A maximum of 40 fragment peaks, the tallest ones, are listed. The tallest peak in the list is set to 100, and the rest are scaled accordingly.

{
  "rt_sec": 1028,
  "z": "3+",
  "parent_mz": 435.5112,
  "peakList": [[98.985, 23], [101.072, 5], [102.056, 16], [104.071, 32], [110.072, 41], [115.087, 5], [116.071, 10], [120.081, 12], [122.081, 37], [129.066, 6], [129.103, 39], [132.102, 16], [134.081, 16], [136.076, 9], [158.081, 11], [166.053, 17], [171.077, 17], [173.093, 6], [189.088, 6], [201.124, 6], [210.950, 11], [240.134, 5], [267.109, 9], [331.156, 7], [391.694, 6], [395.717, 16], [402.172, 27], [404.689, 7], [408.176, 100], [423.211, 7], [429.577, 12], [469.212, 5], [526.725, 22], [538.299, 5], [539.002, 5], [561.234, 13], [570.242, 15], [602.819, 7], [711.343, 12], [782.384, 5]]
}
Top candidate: HEKEHFEDSM[Oxidation]
Confidence: 99%
PTMs: oxidation on M10; Chemical formula: C54H77N15O21S; Calculated mass: 1303.5139 Da; Precursor error: -1.6 ppm; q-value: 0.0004; Protein match: Centrosomal protein POC5 (POC5, Q8NA72); Location: 342-351; Measured neutral mass: 1303.512 Da
Annotated peaks: 110.072 -> imm H, 526.725 -> b8 2+, 166.053 -> y1, 102.056 -> imm E, 570.242 -> b9 2+, 561.234 -> b9-H2O 2+, 120.081 -> imm F, 267.109 -> b2, 331.156 -> b5 2+, 404.689 -> b6 2+, 189.088 -> y2-CH4SO, 469.212 -> b7 2+

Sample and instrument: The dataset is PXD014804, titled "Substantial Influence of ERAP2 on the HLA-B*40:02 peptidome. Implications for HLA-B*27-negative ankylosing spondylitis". The sample derives from Homo sapiens. Sample conditions: strain: HMy2.C1R transfected with HLA-B*40:02; material: B lymphoblastoid cells; extract: HLA class I-bound peptides (W6/32 immunoaffinity, acid elution). The workflow contained no protease digestion step. Measured on Q Exactive (HCD).